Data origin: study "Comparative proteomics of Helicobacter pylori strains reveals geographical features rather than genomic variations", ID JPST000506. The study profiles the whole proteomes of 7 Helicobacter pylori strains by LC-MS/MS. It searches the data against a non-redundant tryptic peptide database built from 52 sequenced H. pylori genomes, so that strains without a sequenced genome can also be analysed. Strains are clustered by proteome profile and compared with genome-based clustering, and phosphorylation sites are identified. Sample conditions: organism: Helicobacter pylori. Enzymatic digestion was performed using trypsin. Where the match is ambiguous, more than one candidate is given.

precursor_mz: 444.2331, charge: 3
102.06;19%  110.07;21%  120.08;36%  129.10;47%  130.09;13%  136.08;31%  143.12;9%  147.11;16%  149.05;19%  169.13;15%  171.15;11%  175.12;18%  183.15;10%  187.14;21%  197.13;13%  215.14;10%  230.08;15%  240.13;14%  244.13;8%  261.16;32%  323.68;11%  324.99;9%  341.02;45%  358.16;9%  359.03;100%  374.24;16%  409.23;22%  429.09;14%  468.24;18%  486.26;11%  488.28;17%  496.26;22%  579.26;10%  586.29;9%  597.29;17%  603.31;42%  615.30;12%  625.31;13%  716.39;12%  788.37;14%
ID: EKLDELDNLNK - confident
Mods: none | Monoisotopic mass: 1329.6776 Da | Explained intensity: 38% | Cleavages seen: 7 of 10 | Neutral mass: 1329.677 Da
Annotated peaks: 102.06: a1 | 129.10: y1-H2O | 130.09: y1-NH3 | 147.11: y1 | 240.13: b2-H2O | 244.13: y2-NH3 | 261.16: y2 | 358.16: internal LDE | 374.24: y3 | 468.24: b4-H2O | 486.26: b4 | 488.28: y4 | 597.29: b5-H2O | 603.31: y5 | 615.30: b5 | 716.39: y6
Looks chimeric with: TPVVFYESPHR (3+, m/z 444.56): 175.12: y1 | 409.23: y3 | 496.26: y4 | 625.31: y5 | 788.37: y6